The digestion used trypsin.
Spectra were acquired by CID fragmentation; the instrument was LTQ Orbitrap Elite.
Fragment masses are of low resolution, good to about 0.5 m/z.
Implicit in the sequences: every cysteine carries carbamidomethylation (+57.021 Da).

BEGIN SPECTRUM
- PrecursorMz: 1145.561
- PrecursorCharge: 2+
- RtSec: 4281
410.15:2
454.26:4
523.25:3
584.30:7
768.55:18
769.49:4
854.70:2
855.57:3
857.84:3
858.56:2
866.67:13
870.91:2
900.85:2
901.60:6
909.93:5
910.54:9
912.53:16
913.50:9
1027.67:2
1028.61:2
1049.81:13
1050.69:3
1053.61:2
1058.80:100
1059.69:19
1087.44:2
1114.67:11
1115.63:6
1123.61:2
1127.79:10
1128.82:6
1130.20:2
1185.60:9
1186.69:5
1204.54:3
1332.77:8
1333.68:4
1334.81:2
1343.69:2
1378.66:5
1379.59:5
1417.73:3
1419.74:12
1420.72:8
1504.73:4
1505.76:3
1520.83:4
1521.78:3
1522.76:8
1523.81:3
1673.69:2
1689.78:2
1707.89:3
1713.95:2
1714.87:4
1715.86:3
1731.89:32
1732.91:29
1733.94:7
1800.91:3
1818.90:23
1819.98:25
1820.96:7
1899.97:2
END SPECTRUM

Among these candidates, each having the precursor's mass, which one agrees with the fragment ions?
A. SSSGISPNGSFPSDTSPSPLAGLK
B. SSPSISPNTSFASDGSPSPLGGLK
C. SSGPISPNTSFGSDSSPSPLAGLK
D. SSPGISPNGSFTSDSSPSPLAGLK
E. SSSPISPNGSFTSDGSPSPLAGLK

(B)

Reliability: very high, 99%
Explained peaks:
454.26  b5-H2O
768.55  y8
769.49  y8 M+1
855.57  y9
866.67  y18++
909.93  y19++
912.53  y10
913.50  y10 M+1
1027.67  y11
1049.81  y22-H2O++
1058.80  y22++
1087.44  b11-H2O
1114.67  y12
1115.63  y12 M+1
1185.60  y13
1186.69  y13 M+1
1332.77  y14
1333.68  y14 M+1
1378.66  b14
1379.59  b14 M+1
1417.73  b15-H2O
1419.74  y15
1420.72  y15 M+1
1504.73  b16-H2O
1520.83  y16
1521.78  y16 M+1
1522.76  b16
1523.81  b16 M+1
1689.78  b18-NH3
1713.95  y18-H2O
1714.87  y18-NH3
1715.86  y18-NH3 M+1
1731.89  y18
1732.91  y18 M+1
1800.91  y19-H2O
1818.90  y19
1819.98  y19 M+1
1899.97  b20-NH3